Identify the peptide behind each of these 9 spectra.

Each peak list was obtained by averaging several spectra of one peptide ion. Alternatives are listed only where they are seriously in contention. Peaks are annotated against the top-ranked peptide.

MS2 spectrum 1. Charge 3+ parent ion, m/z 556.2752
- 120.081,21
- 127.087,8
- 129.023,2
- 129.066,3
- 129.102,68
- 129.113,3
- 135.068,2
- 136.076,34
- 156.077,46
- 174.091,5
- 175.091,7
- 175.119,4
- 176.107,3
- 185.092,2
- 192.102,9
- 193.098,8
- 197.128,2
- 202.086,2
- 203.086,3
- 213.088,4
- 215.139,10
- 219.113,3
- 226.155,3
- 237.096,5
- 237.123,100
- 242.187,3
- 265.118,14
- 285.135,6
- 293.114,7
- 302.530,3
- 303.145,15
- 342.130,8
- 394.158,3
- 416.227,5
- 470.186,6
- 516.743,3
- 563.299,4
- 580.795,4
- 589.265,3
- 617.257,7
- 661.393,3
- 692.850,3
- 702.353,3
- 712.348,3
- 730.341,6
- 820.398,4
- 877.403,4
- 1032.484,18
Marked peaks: [(120.081, "F immonium"), (136.076, "Y immonium"), (156.077, "y(1)"), (185.092, "internal-PD-CO"), (213.088, "internal-PD"), (226.155, "internal-KP"), (237.123, "a(2)"), (242.187, "internal-IK"), (265.118, "b(2)"), (285.135, "y(2)-H2O"), (293.114, "internal-YE"), (303.145, "y(2)"), (342.130, "internal-PDE"), (394.158, "b(3)"), (416.227, "y(3)"), (470.186, "internal-PDEQ"), (516.743, "y(8)(2+)"), (563.299, "y(4)"), (580.795, "y(9)(2+)"), (617.257, "internal-PDEQF"), (692.850, "y(11)-H2O(2+)"), (730.341, "internal-PDEQFL"), (820.398, "y(6)"), (1032.484, "y(8)")]
Best candidate: TYEIKPDEQFLFH
Reliability: 0.99
Calculated monoisotopic mass: 1665.8039 Da
Intensity explained: 66%

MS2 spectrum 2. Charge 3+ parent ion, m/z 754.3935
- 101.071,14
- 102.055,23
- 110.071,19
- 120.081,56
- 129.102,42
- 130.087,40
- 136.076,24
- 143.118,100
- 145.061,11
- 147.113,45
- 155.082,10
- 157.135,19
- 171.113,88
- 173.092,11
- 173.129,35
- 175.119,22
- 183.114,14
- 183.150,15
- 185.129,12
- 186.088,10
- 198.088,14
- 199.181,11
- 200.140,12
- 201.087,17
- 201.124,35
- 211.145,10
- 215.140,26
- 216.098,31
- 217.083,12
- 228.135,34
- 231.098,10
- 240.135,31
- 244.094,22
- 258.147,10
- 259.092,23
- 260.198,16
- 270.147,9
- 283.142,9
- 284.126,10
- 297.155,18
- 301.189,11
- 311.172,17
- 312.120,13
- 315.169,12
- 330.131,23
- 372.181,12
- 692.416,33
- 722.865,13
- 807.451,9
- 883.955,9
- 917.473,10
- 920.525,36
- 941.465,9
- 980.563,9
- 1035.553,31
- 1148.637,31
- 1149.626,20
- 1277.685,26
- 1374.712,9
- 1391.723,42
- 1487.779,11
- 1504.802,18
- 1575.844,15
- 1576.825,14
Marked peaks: [(102.055, "E immonium"), (120.081, "F immonium"), (129.102, "y(1)-H2O"), (130.087, "y(1)-NH3"), (143.118, "a(2)"), (145.061, "internal-GS"), (147.113, "y(1)"), (157.135, "internal-AL-CO"), (171.113, "b(2)"), (173.092, "internal-EA-CO"), (173.129, "internal-SL-CO"), (183.114, "internal-SL-H2O"), (185.129, "internal-AL"), (198.088, "internal-AGS-H2O"), (200.140, "a(3)"), (201.087, "internal-EA"), (201.124, "internal-SL"), (216.098, "internal-AGS"), (228.135, "b(3)"), (231.098, "internal-EE-CO"), (240.135, "internal-GSL-H2O"), (244.094, "internal-NE"), (258.147, "internal-GSL"), (259.092, "internal-EE"), (260.198, "y(2)"), (297.155, "b(4)-H2O"), (312.120, "internal-EEA-H2O"), (315.169, "b(4)"), (330.131, "internal-EEA"), (372.181, "internal-LEE"), (692.416, "y(5)"), (917.473, "y(15)(2+)"), (920.525, "y(7)"), (1035.553, "y(8)"), (1148.637, "y(9)"), (1149.626, "y(9) M+1"), (1277.685, "y(10)"), (1374.712, "y(11)-NH3"), (1391.723, "y(11)"), (1487.779, "y(12)-NH3"), (1504.802, "y(12)"), (1575.844, "y(13)"), (1576.825, "y(13) M+1")]
Best candidate: VAGSLEEALNELDLDREFLK
Reliability: 0.99
Calculated monoisotopic mass: 2260.1587 Da
Intensity explained: 80%

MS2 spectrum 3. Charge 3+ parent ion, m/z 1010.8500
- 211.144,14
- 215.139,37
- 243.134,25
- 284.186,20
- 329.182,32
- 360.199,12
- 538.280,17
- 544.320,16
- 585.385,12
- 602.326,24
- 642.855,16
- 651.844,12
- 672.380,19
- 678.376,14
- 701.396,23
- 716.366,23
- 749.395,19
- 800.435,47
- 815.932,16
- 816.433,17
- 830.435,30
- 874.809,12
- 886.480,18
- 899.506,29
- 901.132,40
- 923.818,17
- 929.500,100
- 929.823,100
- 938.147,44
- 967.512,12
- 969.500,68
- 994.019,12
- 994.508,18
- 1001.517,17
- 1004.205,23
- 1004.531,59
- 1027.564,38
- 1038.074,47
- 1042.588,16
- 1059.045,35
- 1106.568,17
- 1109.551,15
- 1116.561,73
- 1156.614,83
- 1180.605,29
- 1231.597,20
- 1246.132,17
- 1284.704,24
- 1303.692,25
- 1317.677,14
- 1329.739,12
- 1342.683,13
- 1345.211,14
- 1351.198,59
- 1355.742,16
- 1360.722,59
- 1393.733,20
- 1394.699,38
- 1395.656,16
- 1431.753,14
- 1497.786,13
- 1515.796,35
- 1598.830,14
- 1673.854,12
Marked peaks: [(602.326, "y(5)"), (701.396, "y(6)"), (749.395, "y(13)(2+)"), (830.435, "y(7)"), (901.132, "y(25)(3+)"), (929.500, "y(8)"), (1042.588, "y(9)"), (1059.045, "y(20)(2+)"), (1116.561, "y(21)(2+)"), (1156.614, "y(10)"), (1180.605, "y(22)(2+)"), (1246.132, "y(23)(2+)"), (1303.692, "y(11)"), (1351.198, "y(25)(2+)"), (1360.722, "y(12)"), (1497.786, "y(13)")]
Best candidate: TVQ[Deamidated]PLMKDGAALGYSHGFNIVEVGEQIR
Reliability: 0.99
Calculated monoisotopic mass: 3029.5281 Da
Intensity explained: 36%

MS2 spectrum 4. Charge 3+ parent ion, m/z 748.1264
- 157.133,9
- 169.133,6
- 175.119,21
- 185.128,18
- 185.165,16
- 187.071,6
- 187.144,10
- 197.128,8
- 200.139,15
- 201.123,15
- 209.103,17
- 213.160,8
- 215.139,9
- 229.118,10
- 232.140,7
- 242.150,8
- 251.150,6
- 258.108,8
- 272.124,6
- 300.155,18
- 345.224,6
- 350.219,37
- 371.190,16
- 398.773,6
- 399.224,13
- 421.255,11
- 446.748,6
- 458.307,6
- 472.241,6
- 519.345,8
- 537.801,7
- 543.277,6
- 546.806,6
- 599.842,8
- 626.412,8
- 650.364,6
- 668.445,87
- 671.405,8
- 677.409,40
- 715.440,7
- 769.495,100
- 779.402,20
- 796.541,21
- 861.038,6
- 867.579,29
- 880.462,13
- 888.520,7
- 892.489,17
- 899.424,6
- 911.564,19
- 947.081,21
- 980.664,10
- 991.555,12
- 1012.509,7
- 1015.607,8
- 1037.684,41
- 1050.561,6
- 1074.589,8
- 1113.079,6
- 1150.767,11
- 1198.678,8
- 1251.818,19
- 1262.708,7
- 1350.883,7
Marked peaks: [(157.133, "internal-LA-CO"), (175.119, "y(1)"), (185.128, "internal-LA"), (185.165, "a(2)"), (187.144, "internal-TL-CO"), (197.128, "internal-TL-H2O"), (200.139, "internal-AK"), (201.123, "internal-VT"), (209.103, "internal-HA"), (213.160, "b(2)"), (215.139, "internal-TL"), (232.140, "y(2)"), (242.150, "internal-GLA"), (251.150, "internal-LH"), (258.108, "internal-QE"), (345.224, "y(3)"), (350.219, "b(3)"), (371.190, "internal-QEL"), (398.773, "y(7)(2+)"), (421.255, "b(4)"), (446.748, "b(8)(2+)"), (458.307, "y(4)"), (472.241, "internal-TQEL"), (519.345, "y(10)(2+)"), (537.801, "b(10)-H2O(2+)"), (546.806, "b(10)(2+)"), (626.412, "y(12)(2+)"), (650.364, "b(6)"), (668.445, "y(6)"), (677.409, "y(19)(3+)"), (779.402, "b(7)"), (796.541, "y(7)"), (861.038, "y(16)(2+)"), (867.579, "y(8)"), (892.489, "b(8)"), (911.564, "y(17)(2+)"), (947.081, "y(18)(2+)"), (980.664, "y(9)"), (991.555, "b(9)"), (1015.607, "y(19)(2+)"), (1037.684, "y(10)"), (1074.589, "b(10)-H2O"), (1150.767, "y(11)"), (1251.818, "y(12)"), (1262.708, "b(12)"), (1350.883, "y(13)")]
Best candidate: VLHATQELVTLGLAKPILIGR
Reliability: 0.99
Calculated monoisotopic mass: 2241.3573 Da
Intensity explained: 74%

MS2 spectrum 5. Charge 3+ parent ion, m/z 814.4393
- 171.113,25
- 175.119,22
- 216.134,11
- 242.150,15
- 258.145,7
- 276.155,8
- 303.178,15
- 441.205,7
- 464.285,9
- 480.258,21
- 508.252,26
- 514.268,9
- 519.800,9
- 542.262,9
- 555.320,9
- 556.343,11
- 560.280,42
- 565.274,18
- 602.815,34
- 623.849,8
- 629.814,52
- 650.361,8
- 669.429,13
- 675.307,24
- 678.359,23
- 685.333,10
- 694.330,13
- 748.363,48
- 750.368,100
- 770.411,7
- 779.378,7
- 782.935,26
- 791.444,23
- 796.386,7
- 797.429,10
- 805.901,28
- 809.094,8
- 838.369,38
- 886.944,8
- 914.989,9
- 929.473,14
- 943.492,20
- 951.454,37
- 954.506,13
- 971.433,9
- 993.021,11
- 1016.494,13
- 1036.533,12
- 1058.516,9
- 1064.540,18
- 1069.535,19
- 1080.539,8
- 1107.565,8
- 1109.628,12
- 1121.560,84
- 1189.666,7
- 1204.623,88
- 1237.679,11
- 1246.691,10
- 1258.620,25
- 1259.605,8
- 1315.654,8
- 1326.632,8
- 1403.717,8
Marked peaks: [(171.113, "b(2)"), (242.150, "b(3)"), (258.145, "y(2)-H2O"), (276.155, "y(2)"), (519.800, "b(11)(2+)"), (555.320, "b(12)(2+)"), (556.343, "b(6)"), (602.815, "y(11)(2+)"), (669.429, "b(7)"), (886.944, "y(17)(2+)"), (943.492, "y(18)(2+)"), (993.021, "y(19)(2+)"), (1036.533, "y(9)"), (1107.565, "y(10)"), (1109.628, "b(12)"), (1204.623, "y(11)"), (1315.654, "y(12)-NH3"), (1403.717, "y(13)")]
Best candidate: VAASKVLSGPQAQPAGDKAEFIEK
Reliability: 0.90
Calculated monoisotopic mass: 2440.2962 Da
Intensity explained: 25%

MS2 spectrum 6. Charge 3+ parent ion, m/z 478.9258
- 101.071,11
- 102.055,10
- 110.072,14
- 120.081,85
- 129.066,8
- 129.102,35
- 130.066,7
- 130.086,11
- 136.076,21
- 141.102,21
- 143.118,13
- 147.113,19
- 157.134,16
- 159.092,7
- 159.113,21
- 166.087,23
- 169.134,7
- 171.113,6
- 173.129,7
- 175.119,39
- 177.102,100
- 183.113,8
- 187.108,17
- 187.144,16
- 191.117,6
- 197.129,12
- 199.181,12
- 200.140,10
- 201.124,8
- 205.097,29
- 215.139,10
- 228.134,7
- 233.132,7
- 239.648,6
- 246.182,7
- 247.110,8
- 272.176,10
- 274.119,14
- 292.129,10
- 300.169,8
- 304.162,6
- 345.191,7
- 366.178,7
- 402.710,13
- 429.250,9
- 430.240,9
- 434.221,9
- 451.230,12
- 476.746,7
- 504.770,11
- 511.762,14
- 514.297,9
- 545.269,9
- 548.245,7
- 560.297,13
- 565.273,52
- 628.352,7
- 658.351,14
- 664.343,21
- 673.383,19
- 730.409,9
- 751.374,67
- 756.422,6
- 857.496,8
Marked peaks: [(129.102, "y(1)-H2O"), (130.086, "y(1)-NH3"), (147.113, "y(1)"), (183.113, "b(2)-CH4SO"), (247.110, "b(2)"), (429.250, "y(7)(2+)"), (560.297, "y(4)"), (673.383, "y(5)"), (857.496, "y(7)")]
Best candidate: VM[Oxidation]IAM[Oxidation]ALLC[Carbamidomethyl]RPK
Reliability: 0.90
Calculated monoisotopic mass: 1433.7557 Da
Intensity explained: 13%

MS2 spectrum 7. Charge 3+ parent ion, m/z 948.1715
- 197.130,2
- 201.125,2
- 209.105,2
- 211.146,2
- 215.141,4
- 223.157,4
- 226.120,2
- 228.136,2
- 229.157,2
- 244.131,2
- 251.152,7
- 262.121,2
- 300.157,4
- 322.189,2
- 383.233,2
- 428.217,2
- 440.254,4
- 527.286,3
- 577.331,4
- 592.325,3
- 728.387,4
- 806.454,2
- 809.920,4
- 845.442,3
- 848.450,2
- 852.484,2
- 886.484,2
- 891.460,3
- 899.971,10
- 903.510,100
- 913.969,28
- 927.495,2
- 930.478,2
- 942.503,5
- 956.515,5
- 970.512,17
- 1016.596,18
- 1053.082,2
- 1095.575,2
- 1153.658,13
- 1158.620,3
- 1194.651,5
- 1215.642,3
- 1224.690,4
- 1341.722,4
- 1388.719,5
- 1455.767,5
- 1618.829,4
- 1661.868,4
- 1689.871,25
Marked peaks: [(197.130, "internal-TI-H2O"), (201.125, "internal-LS"), (209.105, "internal-AH"), (211.146, "internal-LP"), (215.141, "internal-TI"), (223.157, "internal-HL-CO"), (228.136, "internal-LN"), (251.152, "internal-HL"), (262.121, "internal-FN"), (300.157, "b(3)"), (322.189, "internal-AHL"), (428.217, "internal-AELN"), (527.286, "b(5)"), (577.331, "y(10)(2+)"), (592.325, "y(5)"), (728.387, "b(13)(2+)"), (806.454, "y(7)"), (809.920, "b(14)(2+)"), (845.442, "b(15)(2+)"), (848.450, "y(22)(3+)"), (886.484, "y(8)-NH3"), (903.510, "y(8)"), (913.969, "b(16)(2+)"), (942.503, "p-NH3(3+)"), (970.512, "b(17)(2+)"), (1016.596, "y(9)"), (1153.658, "y(10)"), (1158.620, "y(20)(2+)"), (1194.651, "b(11)"), (1215.642, "y(21)(2+)"), (1224.690, "y(11)"), (1341.722, "b(12)"), (1455.767, "b(13)"), (1618.829, "b(14)"), (1661.868, "a(15)"), (1689.871, "b(15)")]
Best candidate: VAELNPDRLSVFNYAHLPTIFAAQR
Reliability: 0.99
Calculated monoisotopic mass: 2841.4926 Da
Intensity explained: 87%

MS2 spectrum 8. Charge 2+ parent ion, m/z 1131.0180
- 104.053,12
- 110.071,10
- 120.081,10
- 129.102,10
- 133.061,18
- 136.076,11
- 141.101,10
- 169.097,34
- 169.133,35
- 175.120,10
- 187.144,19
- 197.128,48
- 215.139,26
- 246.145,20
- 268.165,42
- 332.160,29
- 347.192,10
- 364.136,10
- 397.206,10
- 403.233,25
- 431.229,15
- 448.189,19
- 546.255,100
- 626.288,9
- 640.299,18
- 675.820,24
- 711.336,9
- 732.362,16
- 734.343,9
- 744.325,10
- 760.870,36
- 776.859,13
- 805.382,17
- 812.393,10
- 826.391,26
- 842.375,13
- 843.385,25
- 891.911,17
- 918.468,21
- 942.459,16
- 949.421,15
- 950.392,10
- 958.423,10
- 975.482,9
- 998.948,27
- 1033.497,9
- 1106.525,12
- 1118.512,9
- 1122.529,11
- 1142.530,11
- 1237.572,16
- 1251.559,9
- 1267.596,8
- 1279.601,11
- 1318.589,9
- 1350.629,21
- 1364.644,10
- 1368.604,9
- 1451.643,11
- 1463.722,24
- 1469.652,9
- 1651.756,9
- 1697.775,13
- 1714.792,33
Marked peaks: [(104.053, "M immonium"), (110.071, "H immonium"), (136.076, "Y immonium"), (141.101, "internal-PA-CO"), (169.097, "internal-PA"), (169.133, "a(2)"), (187.144, "internal-TL-CO"), (197.128, "b(2)"), (215.139, "internal-TL"), (268.165, "b(3)"), (332.160, "internal-PAY"), (364.136, "internal-MMT"), (397.206, "internal-PEAV"), (403.233, "a(4)"), (431.229, "b(4)"), (546.255, "b(5)"), (640.299, "b(12)(2+)"), (675.820, "b(13)(2+)"), (732.362, "b(14)(2+)"), (760.870, "b(15)(2+)"), (826.391, "b(16)(2+)"), (843.385, "b(8)"), (891.911, "b(17)(2+)"), (942.459, "b(9)"), (998.948, "b(19)-H2O(2+)"), (1142.530, "b(11)"), (1279.601, "b(12)"), (1350.629, "b(13)"), (1463.722, "b(14)"), (1697.775, "y(16)-H2O")]
Best candidate: VPAYDPEAVAEHAIGMMMTLN[Deamidated]
Reliability: 0.95
Calculated monoisotopic mass: 2260.0214 Da
Intensity explained: 63%

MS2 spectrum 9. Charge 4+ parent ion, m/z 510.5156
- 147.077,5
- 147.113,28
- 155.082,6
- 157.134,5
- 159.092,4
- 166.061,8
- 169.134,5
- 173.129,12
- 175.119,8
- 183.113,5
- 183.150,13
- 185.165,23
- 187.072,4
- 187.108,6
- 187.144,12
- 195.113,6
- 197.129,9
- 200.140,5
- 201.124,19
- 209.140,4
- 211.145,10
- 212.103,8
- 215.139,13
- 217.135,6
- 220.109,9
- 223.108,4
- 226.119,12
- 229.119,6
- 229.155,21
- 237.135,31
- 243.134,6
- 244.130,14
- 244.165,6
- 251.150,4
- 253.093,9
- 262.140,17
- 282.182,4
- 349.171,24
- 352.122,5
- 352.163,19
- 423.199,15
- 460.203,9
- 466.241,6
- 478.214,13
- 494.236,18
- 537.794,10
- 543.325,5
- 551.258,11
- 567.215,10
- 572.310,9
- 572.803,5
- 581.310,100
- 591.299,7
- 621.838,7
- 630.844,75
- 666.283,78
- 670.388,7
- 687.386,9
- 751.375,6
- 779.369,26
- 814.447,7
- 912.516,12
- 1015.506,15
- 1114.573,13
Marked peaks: [(147.113, "y(1)"), (173.129, "internal-SL-CO"), (183.113, "internal-SL-H2O"), (187.072, "internal-DA"), (187.108, "internal-VS"), (201.124, "internal-SL"), (209.140, "a(2)"), (212.103, "b(4)(2+)"), (215.139, "internal-IE-CO"), (229.119, "internal-DI"), (237.135, "b(2)"), (243.134, "internal-IE"), (244.130, "y(2)-H2O"), (253.093, "internal-HD"), (262.140, "y(2)"), (349.171, "y(3)"), (352.163, "b(3)"), (423.199, "b(4)"), (460.203, "y(4)-H2O"), (466.241, "a(5)"), (478.214, "y(4)"), (494.236, "b(5)"), (537.794, "y(9)(2+)"), (551.258, "b(6)"), (572.310, "y(10)-H2O(2+)"), (572.803, "y(10)-H2O(2+) M+1"), (581.310, "y(10)(2+)"), (591.299, "y(5)"), (621.838, "y(11)-H2O(2+)"), (630.844, "y(11)(2+)"), (666.283, "b(7)"), (687.386, "y(12)(2+)"), (751.375, "a(8)"), (779.369, "b(8)")]
Best candidate: VHDAAGDIVSLRDVIESDK
Reliability: 0.99
Calculated monoisotopic mass: 2038.0331 Da
Intensity explained: 71%

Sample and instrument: Species sampled: Escherichia coli. For these spectra the fragmentation method was HCD.